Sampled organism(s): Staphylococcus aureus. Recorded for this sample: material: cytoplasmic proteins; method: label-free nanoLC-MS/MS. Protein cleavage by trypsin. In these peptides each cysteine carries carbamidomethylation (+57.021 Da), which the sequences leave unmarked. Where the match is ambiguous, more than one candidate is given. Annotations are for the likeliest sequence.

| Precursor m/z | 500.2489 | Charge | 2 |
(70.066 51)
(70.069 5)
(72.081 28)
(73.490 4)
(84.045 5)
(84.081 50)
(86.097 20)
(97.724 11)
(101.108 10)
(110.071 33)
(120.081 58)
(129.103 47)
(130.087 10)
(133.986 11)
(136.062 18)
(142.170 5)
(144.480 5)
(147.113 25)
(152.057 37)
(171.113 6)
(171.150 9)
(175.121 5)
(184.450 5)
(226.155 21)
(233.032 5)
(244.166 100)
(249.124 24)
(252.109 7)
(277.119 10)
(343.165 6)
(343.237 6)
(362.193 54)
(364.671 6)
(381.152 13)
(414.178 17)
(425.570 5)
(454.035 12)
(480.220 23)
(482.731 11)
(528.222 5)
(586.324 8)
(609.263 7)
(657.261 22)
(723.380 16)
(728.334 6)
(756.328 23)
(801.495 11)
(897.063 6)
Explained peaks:
m/z 147.113: y(1)
m/z 244.166: y(2)
m/z 343.237: y(3)
m/z 586.324: y(5)
m/z 723.380: y(6)
m/z 362.193: y(6)++
m/z 277.119: b(2)
m/z 414.178: b(3)
m/z 528.222: b(4)
m/z 657.261: b(5)
m/z 756.328: b(6)
m/z 129.103: y(1)-H2O
m/z 130.087: y(1)-NH3
m/z 226.155: y(2)-H2O
m/z 249.124: a(2)
m/z 728.334: a(6)
m/z 252.109: int HN
m/z 381.152: int EHN
m/z 480.220: int HNEV
m/z 70.066: immonium P
m/z 72.081: immonium V
m/z 84.045: immonium E-H2O
m/z 84.081: immonium K-NH3
m/z 101.108: immonium K
m/z 110.071: immonium H
m/z 120.081: immonium F
Best match: FEHNEVPK
Confidence in the match: secure, 99%
Mods: none | Molecular formula: C45H66N12O14 | Monoisotopic mass: 998.4821 Da | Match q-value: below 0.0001 | Protein: ATP synthase subunit beta (atpD, P63679) | Protein positions: 18-25 | Organism: Staphylococcus aureus | Measured neutral mass: 998.483 Da | Order not shown by the fragments: F1-E2